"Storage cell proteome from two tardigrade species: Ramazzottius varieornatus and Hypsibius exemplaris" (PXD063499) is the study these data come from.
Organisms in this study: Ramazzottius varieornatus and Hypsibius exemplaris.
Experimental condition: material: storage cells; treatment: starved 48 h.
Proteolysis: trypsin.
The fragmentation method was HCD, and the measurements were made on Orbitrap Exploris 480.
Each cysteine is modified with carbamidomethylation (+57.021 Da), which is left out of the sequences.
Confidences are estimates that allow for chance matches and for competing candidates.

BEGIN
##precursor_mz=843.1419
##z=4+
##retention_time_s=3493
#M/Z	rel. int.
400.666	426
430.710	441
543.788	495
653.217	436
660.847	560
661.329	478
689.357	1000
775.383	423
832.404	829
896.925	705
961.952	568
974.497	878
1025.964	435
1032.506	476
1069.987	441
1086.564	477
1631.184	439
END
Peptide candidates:
* LLRPGEAPHDYAIDDEEESSNGPSTGTSTPAR: 60%
Matched peaks: 430.71 -> y9-NH3²⁺, 543.79 -> b10²⁺, 660.85 -> b12²⁺, 689.36 -> y7, 832.40 -> b15²⁺, 896.93 -> b16²⁺, 974.50 -> y10, 1025.96 -> b18²⁺, 1086.56 -> b10